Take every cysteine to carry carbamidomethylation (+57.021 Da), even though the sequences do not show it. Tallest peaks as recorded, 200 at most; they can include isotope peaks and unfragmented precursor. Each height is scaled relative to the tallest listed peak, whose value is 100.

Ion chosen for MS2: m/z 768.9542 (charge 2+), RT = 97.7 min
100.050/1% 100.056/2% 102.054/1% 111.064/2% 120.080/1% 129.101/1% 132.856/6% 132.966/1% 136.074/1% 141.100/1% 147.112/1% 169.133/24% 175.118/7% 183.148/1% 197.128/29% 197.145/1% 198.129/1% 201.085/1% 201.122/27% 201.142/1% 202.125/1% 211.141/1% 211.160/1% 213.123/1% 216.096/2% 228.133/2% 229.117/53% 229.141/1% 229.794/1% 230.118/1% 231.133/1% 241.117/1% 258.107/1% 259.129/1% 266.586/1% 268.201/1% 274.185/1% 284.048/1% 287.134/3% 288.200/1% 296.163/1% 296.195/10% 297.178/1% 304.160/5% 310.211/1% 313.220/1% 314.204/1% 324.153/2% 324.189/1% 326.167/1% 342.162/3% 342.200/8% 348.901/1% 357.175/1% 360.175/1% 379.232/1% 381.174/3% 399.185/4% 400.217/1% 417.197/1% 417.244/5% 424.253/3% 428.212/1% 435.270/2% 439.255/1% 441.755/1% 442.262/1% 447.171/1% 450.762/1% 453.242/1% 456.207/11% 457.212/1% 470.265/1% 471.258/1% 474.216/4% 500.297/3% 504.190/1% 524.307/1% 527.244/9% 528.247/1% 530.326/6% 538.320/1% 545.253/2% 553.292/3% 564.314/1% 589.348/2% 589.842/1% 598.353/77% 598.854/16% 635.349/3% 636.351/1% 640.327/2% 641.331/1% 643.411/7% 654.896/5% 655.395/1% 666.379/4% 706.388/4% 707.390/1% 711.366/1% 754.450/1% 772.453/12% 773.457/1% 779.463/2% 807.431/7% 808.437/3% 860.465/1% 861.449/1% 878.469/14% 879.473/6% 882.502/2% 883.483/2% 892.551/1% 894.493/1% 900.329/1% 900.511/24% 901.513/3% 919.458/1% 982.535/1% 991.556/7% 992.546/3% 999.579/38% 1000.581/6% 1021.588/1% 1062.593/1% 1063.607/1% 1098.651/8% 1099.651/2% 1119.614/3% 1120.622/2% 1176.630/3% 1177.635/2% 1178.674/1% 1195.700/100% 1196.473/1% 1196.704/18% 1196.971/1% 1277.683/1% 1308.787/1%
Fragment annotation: 175.118 (y1), 304.160 (y2), 417.244 (y3), 530.326 (y4), 643.411 (y5), 772.453 (y6), 900.511 (y7), 450.762 (y7^2), 999.579 (y8), 500.297 (y8^2), 1098.651 (y9), 1195.700 (y10), 598.353 (y10^2), 1308.787 (y11), 654.896 (y11^2), 229.117 (b2), 342.200 (b3), 439.255 (b4), 538.320 (b5), 894.493 (b8), 287.134 (y2-17), 400.217 (y3-17), 754.450 (y6-18), 882.502 (y7-18), 883.483 (y7-17), 441.755 (y7-18^2), 1178.674 (y10-17), 589.348 (y10-18^2), 589.842 (y10-17^2), 324.189 (b3-18), 201.122 (a2), 314.204 (a3), 169.133 (internal-PV-28), 183.148 (internal-IP-28), 197.128 (internal-PV), 211.141 (internal-IP), 228.133 (internal-VQ), 258.107 (internal-QE), 296.195 (internal-PVV), 310.211 (internal-IPV), 357.175 (internal-VQE), 424.253 (internal-PVVQ), 666.379 (internal-PVVQEI), 102.054 (E immonium), 198.129 (internal-PV iso1), 202.125 (a2 iso1), 230.118 (b2 iso1), 598.854 (y10^2 iso1), 655.395 (y11^2 iso1), 773.457 (y6 iso1), 901.513 (y7 iso1), 1000.581 (y8 iso1), 1099.651 (y9 iso1), 1196.704 (y10 iso1)
Suggested sequence: DLIPVVQEILIER (confidence 99%)
Modifications: none
Calculated monoisotopic mass: 1535.8923 Da
Precursor mass error: +1.0 ppm
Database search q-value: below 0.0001
Protein: Ferredoxin--nitrite reductase, chloroplastic (Mp_3g24720, A0AAF6B4F9)
Residues: 599-611
Observed mass: 1535.894 Da
Residues the ladder does not order: D1-L2

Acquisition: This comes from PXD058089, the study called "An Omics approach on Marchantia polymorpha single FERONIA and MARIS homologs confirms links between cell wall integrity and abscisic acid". This one is from Marchantia polymorpha. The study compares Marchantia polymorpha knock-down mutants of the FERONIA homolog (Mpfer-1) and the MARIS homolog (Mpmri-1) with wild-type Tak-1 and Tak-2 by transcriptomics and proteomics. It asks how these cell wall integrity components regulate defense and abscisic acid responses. Conditions of this sample: run type: fraction series; material: thallus with rhizoids; pooled conditions: Tak-1, Tak-2, Mpfer-1, Mpmri-1; extract: strong cation exchange fractionation; fraction: SCX fraction 8. Cleavage enzyme: trypsin. Peptides were fragmented with HCD and the spectra were recorded on Q Exactive Plus.